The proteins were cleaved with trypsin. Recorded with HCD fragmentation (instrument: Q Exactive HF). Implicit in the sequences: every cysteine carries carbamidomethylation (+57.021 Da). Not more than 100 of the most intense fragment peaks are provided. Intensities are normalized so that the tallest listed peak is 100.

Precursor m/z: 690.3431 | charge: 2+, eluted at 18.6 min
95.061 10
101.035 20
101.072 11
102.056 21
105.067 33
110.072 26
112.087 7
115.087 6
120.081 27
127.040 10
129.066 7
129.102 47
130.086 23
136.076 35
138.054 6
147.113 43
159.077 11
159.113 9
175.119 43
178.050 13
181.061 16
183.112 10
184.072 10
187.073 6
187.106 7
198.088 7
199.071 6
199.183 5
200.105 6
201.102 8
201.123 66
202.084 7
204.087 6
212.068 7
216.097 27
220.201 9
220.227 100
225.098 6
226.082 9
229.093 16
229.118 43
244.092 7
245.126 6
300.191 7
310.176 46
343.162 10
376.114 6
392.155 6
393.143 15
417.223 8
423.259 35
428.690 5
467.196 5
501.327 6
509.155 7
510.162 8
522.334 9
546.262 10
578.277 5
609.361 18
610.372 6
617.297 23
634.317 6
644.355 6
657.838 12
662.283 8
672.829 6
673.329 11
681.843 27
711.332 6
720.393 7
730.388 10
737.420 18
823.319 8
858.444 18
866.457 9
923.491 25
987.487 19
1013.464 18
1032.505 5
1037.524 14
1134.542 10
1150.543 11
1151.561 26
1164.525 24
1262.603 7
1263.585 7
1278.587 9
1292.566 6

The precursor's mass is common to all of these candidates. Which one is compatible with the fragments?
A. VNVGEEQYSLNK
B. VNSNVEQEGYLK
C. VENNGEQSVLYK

Best fit: C
b and y ion matches: 1 for A, 2 for B and 12 for C.

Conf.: firm, 99%
Interpreted peaks: [(101.072, "imm Q"), (102.056, "imm E"), (129.102, "y(1)-H2O"), (130.086, "y(1)-NH3"), (136.076, "imm Y"), (147.113, "y(1)"), (201.123, "a(2)"), (229.118, "b(2)"), (300.191, "internal-SVL"), (310.176, "y(2)"), (343.162, "b(3)"), (423.259, "y(3)"), (522.334, "y(4)"), (609.361, "y(5)"), (720.393, "y(6)-NH3"), (737.420, "y(6)"), (866.457, "y(7)"), (923.491, "y(8)"), (1037.524, "y(9)"), (1134.542, "y(10)-NH3"), (1151.561, "y(10)"), (1262.603, "y(11)-H2O"), (1263.585, "y(11)-NH3")]